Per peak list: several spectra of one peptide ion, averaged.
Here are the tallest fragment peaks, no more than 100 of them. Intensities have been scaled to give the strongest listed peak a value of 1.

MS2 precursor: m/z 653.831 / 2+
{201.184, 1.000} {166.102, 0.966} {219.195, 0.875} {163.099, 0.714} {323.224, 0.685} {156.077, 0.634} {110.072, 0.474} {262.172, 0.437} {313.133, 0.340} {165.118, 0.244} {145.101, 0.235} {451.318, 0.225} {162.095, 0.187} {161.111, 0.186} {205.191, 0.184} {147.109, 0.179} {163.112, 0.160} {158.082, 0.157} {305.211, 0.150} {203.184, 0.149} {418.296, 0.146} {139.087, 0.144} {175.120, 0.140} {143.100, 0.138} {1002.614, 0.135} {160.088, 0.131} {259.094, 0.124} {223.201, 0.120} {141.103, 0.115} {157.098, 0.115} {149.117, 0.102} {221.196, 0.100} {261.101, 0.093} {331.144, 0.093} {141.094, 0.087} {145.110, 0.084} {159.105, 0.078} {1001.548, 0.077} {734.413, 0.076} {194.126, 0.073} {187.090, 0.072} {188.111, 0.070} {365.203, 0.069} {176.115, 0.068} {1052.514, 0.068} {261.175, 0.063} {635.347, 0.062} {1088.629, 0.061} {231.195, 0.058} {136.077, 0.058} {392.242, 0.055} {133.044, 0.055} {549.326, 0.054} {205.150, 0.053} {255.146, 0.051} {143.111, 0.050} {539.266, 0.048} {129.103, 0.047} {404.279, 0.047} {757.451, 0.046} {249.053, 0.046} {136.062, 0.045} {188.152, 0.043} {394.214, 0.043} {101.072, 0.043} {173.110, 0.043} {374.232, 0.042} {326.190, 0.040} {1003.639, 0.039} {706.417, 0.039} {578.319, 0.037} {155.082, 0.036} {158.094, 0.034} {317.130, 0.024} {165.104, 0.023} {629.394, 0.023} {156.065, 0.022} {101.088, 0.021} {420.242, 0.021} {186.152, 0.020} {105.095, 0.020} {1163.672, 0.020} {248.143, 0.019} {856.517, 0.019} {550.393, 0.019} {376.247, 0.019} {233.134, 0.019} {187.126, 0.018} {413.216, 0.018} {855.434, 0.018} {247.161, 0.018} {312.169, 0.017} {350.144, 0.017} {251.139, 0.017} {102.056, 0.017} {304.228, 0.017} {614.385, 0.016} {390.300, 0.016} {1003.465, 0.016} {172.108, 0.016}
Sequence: (itraq8)-IC(cam)GVC(cam)TGVH (0.90)
PTMs: an iTRAQ 8-plex tag on the N-terminus, carbamidomethylation on C2 and carbamidomethylation on C5
Elemental formula: C47[13C]7H91N16[15N]O16S2
Calculated mass: 1305.6476 Da
Bond coverage: 8 of 8
Species: Escherichia coli
Assignments:
110.072 Imm-H
133.044 Imm-C(cam)
156.077 y1
255.146 y2
305.211 whole tag
312.169 y3
390.300 a1
413.216 y4
418.296 b1
578.319 b2
635.347 b3
706.417 a4
734.413 b4
1052.514 b7

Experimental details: Species: Escherichia coli. Fragmentation technique: HCD.